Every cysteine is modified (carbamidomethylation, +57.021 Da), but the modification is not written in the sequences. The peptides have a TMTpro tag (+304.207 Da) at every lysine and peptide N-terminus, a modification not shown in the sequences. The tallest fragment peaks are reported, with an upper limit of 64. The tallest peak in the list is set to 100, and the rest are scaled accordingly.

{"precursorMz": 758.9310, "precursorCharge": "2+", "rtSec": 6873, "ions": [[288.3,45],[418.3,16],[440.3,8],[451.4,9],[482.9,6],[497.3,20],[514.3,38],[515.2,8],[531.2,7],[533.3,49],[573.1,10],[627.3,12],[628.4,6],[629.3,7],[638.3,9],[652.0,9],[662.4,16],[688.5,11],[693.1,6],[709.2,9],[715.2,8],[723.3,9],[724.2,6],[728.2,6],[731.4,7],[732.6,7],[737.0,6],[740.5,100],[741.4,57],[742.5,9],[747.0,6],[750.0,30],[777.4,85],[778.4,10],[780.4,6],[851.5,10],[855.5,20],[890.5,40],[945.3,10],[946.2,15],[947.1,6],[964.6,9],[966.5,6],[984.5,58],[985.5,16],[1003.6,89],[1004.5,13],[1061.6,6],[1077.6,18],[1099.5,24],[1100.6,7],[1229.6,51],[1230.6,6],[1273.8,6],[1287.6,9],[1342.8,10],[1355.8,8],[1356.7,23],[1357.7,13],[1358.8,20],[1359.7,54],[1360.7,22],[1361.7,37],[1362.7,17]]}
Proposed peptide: LDEDIIPELR
ID confidence: very high
Lower-ranked matches: n/a
Modifications: only the fixed ones
Chemical formula: C61[13C]7H114N14[15N]2O22
Monoisotopic mass: 1515.8469 Da
Intensity explained: 65%
From protein: Zinc finger MYM-type protein 1 (ZMYM1, Q5SVZ6)
Fragment ions: y2 = 288.3, y4 = 514.3, y5 = 627.3, y6 = 740.5, y7 = 855.5, y8 = 984.5, y9 = 1099.5, b1 = 418.3, b2 = 533.3, b3 = 662.4, b4 = 777.4, b5 = 890.5, b6 = 1003.6, b7 = 1100.6, b8 = 1229.6, b9 = 1342.8, y4-NH3 = 497.3, y8-H2O = 966.5, p-H2O^2 = 750.0, y5+i = 628.4, y6+i = 741.4, b4+i = 778.4, y8+i = 985.5, b6+i = 1004.5, b8+i = 1230.6

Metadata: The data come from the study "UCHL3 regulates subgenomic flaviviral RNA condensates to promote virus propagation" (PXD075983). Sampled organism(s): Homo sapiens. Conditions of this sample: strain: HEK293; material: streptavidin pulldown of cell lysate; extract: biotinylated proteins (BASU proximity labelling, streptavidin enrichment); mixed conditions: ZIKV sfRNA-BoxB or control RNA motif, Zika virus or mock infection. The sample was digested using trypsin. Run on Q Exactive HF, fragmented with CID. Fragment tolerance: 0.5 m/z.